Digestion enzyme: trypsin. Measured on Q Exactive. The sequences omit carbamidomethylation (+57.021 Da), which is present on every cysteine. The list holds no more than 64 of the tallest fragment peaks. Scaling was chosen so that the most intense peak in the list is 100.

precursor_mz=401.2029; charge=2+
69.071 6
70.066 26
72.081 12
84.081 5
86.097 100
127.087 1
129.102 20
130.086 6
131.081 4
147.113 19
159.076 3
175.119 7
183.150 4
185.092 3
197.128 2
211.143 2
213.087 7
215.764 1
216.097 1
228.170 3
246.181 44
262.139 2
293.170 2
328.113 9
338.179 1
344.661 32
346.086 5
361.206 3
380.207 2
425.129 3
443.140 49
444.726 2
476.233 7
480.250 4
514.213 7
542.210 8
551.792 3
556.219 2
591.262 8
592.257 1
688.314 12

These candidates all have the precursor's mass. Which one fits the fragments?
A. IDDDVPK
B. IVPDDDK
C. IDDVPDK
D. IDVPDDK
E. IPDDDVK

Answer: E
Compare the matched b and y ions: 3 for A, 4 for B, 4 for C, 4 for D and 9 for E.

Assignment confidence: very high, 99%
Ion assignments:
* 147.113 = y1
* 246.181 = y2
* 361.206 = y3
* 476.233 = y4
* 591.262 = y5
* 688.314 = y6
* 344.661 = y6^2
* 211.143 = b2
* 556.219 = b5
* 129.102 = y1-H2O
* 130.086 = y1-NH3
* 228.170 = y2-H2O
* 183.150 = a2
* 185.092 = internal-PD-CO
* 213.087 = internal-PD
* 328.113 = internal-PDD
* 346.086 = internal-DDD
* 443.140 = internal-PDDD
* 542.210 = internal-PDDDV
* 70.066 = immonium P
* 72.081 = immonium V
* 84.081 = immonium K-NH3
* 86.097 = immonium L/I